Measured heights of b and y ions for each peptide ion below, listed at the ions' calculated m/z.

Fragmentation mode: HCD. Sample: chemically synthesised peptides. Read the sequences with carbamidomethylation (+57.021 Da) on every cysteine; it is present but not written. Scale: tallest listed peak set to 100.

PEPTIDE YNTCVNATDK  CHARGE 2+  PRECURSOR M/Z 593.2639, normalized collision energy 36
147.11 28 "y1"
262.14 46 "y2"
278.11 76 "b2"
363.19 52 "y3"
379.16 25 "b3"
404.19 6 "y7(2+)"
434.22 51 "y4"
454.71 3 "y8(2+)"
548.27 100 "y5"
647.34 88 "y6"
807.37 71 "y7"
908.41 95 "y8"
1022.46 25 "y9"

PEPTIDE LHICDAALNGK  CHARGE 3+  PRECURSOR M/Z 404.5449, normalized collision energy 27
147.11 35 "y1"
204.13 37 "y2"
251.15 57 "b2"
318.18 66 "y3"
320.15 16 "b5(2+)"
364.23 28 "b3"
431.26 92 "y4"
502.30 100 "y5"
524.26 19 "b4"
573.34 9 "y6"
639.29 80 "b5"
710.33 46 "b6"
781.37 5 "b7"

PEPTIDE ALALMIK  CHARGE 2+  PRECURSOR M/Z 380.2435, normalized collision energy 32
147.11 36 "y1"
185.13 94 "b2"
256.17 7 "b3"
260.20 57 "y2"
369.25 1 "b4"
391.24 41 "y3"
504.32 27 "y4"
575.36 100 "y5"
688.44 10 "y6"

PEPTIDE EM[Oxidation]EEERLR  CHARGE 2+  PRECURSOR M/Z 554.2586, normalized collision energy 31
175.12 100 "y1"
277.09 18 "b2"
287.18 53 "y4(2+)"
288.20 24 "y2"
351.70 48 "y5(2+)"
416.22 25 "y6(2+)"
444.30 37 "y3"
489.74 92 "y7(2+)"
573.35 71 "y4"
702.39 10 "y5"
820.31 13 "b6"
831.43 16 "y6"

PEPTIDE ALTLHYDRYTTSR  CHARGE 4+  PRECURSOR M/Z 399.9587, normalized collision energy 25
175.12 2 "y1"
185.13 8 "b2"
363.20 2 "y3"
392.21 7 "y6(2+)"
400.19 98 "y9(3+)"
437.89 20 "y10(3+)"
449.72 8 "y7(2+)"
464.25 2 "y4"
471.57 100 "y11(3+)"
474.91 14 "b12(3+)"
509.26 49 "y12(3+)"
531.25 46 "y8(2+)"
599.78 82 "y9(2+)"
627.31 2 "y5"
656.33 19 "y10(2+)"
706.85 8 "y11(2+)"
711.85 6 "b12(2+)"

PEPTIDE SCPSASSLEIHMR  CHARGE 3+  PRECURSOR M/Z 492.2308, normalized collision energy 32
175.12 13 "y1"
222.11 5 "y3(2+)"
248.07 66 "b2"
278.65 6 "y4(2+)"
306.16 19 "y2"
399.72 5 "y6(2+)"
443.22 47 "y3"
486.75 20 "y8(2+)"
522.27 21 "y9(2+)"
556.30 33 "y4"
565.78 36 "y10(2+)"
614.31 100 "y11(2+)"
685.35 45 "y5"
798.43 28 "y6"
885.46 37 "y7"
972.49 47 "y8"
1043.53 41 "y9"
1130.56 50 "y10"